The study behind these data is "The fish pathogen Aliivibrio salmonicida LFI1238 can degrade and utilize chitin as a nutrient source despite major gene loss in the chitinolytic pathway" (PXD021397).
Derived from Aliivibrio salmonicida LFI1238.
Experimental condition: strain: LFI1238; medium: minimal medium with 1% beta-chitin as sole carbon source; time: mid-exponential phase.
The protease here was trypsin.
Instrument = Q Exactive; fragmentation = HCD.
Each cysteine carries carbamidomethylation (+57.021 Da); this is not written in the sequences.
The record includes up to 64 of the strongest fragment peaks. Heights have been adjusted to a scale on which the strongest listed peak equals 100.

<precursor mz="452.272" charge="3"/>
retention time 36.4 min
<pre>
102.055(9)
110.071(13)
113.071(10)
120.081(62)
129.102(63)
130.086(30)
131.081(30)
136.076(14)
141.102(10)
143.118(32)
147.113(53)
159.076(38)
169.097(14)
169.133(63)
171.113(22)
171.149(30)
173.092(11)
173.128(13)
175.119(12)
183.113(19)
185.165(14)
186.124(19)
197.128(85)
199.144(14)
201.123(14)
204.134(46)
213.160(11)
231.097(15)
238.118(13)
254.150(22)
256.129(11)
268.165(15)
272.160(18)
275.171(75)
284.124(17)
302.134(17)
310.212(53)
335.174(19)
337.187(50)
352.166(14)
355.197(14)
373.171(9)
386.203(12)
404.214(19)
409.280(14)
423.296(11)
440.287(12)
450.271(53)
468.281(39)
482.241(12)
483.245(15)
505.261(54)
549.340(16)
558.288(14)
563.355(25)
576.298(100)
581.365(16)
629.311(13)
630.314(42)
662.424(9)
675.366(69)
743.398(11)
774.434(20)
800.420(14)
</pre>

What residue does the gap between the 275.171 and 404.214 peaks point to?
Gap 129.043: glutamate (E), residue mass 129.043.

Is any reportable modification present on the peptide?
None.

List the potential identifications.
  LSAPVIVVATEAGK 99%

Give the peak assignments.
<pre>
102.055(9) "E immonium"
110.071(13) "?"
113.071(10) "?"
120.081(62) "?"
129.102(63) "y1-18"
130.086(30) "y1-17"
131.081(30) "SA-28 internal"
136.076(14) "?"
141.102(10) "AP-28 internal"
143.118(32) "VA-28 internal"
147.113(53) "y1"
159.076(38) "SA internal"
169.097(14) "AP internal"
169.133(63) "PV-28 internal"
171.113(22) "VA internal"
171.149(30) "VV-28 internal"
173.092(11) "AT internal"
173.128(13) "a2"
175.119(12) "?"
183.113(19) "b2-18"
185.165(14) "VI-28 internal"
186.124(19) "y2-18"
197.128(85) "PV internal"
199.144(14) "VV internal"
201.123(14) "b2"
204.134(46) "y2"
213.160(11) "VI internal"
231.097(15) "TE internal"
238.118(13) "SAP-18 internal"
254.150(22) "b3-18"
256.129(11) "SAP internal"
268.165(15) "APV internal"
272.160(18) "b3"
275.171(75) "y3"
284.124(17) "ATE-18 internal"
302.134(17) "ATE internal"
310.212(53) "PVI internal"
335.174(19) "?"
337.187(50) "?"
352.166(14) "?"
355.197(14) "SAPV internal"
373.171(9) "ATEA internal"
386.203(12) "y4-18"
404.214(19) "y4"
409.280(14) "PVIV internal"
423.296(11) "?"
440.287(12) "a5"
450.271(53) "b5-18"
468.281(39) "b5"
482.241(12) "?"
483.245(15) "?"
505.261(54) "y5"
549.340(16) "?"
558.288(14) "y6-18"
563.355(25) "b6-18"
576.298(100) "y6"
581.365(16) "b6"
629.311(13) "?"
630.314(42) "?"
662.424(9) "b7-18"
675.366(69) "y7"
743.398(11) "?"
774.434(20) "y8"
800.420(14) "?"
</pre>

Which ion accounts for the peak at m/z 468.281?
Assignment for m/z 468.281: b5, i.e. the first 5 residues (LSAPV), charge 1+.

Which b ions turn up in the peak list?
b2, b3, b5 and b6.

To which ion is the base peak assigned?
m/z 576.298 is due to y6, that is, the last 6 residues (ATEAGK), charge 1+.

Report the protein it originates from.
Pyruvate kinase (pykF, B6EM22), residues 369 to 382.